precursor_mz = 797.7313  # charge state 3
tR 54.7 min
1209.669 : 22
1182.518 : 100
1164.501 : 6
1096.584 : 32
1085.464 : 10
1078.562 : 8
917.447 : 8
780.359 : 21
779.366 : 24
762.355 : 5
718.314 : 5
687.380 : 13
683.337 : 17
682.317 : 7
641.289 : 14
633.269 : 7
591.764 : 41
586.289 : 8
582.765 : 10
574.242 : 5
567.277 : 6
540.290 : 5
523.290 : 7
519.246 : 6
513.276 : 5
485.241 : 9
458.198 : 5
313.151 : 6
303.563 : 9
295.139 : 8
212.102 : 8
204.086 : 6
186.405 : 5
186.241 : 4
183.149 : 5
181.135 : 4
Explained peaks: 313.151 [internal PGSA] | 513.276 [b(11)++] | 519.246 [y(4)] | 523.290 [internal PPGSAI] | 540.290 [b(12)-NH3++] | 582.765 [y(10)-H2O++] | 591.764 [y(10)++] | 682.317 [y(5)] | 687.380 [b(7)] | 1078.562 [b(12)-H2O] | 1085.464 [y(9)] | 1096.584 [b(12)] | 1164.501 [y(10)-H2O] | 1182.518 [y(10)] | 1209.669 [b(13)]
Possible sequences:
#1 KTAVGVMPPGSAIPGTNMYNTER (confidence 0.90)
Mods: none; Formula: C102H167N29O33S2; Monoisotopic mass: 2390.1723 Da; Share of listed intensity explained: 61%; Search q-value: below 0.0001; Neutral mass: 2390.172 Da

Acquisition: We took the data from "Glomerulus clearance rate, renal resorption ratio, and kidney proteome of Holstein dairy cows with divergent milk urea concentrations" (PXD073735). The sample material stems from Bos taurus. Protein digestion was performed with trypsin. Acquisition instrument: Q Exactive HF.